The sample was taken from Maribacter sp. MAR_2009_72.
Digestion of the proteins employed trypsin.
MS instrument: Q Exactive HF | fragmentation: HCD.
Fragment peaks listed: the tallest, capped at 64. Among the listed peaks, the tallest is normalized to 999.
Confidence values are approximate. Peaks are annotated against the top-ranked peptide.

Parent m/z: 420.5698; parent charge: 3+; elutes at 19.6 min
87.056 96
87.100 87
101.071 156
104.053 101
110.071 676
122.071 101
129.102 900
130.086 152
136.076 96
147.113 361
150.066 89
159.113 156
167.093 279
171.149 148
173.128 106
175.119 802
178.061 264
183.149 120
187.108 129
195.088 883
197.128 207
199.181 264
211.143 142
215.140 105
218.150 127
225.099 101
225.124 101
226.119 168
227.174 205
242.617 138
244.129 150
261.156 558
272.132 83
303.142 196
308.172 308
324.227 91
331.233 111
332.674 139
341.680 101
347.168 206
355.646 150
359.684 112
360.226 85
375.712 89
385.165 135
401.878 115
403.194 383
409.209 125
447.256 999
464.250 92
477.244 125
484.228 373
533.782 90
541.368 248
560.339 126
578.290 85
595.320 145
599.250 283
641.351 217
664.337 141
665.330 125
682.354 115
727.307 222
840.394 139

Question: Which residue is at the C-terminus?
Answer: Lysine [K].

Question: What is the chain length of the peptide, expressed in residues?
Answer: Residues: 11.

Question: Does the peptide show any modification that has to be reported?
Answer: No modification to report.

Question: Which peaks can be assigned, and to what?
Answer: y1+ +K 147.11, y2+ +N 261.16, y3+ +V 360.23, y4+ +S 447.26, y5+ +I 560.34, y1-H2O+ 129.10, y1-NH3+ 130.09, y2-NH3+ 244.13, b2-H2O+ 225.12, b5-H2O+ 595.32, b6-H2O+ 682.35, b6-H2O++ 341.68, a2+ 215.14, imm N 87.06, imm Q 101.07

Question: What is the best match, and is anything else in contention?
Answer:
* ELKQNSISVNK (99%)
Further peaks fit a co-eluting peptide: GHILLQDHGDR, 3+, precursor 420.89. Ions: y1+ 175.12, b2+ 195.09, b3+ 308.17, y3+ 347.17, y4+ 484.23, y5+ 599.25, y6+ 727.31, y7+ 840.39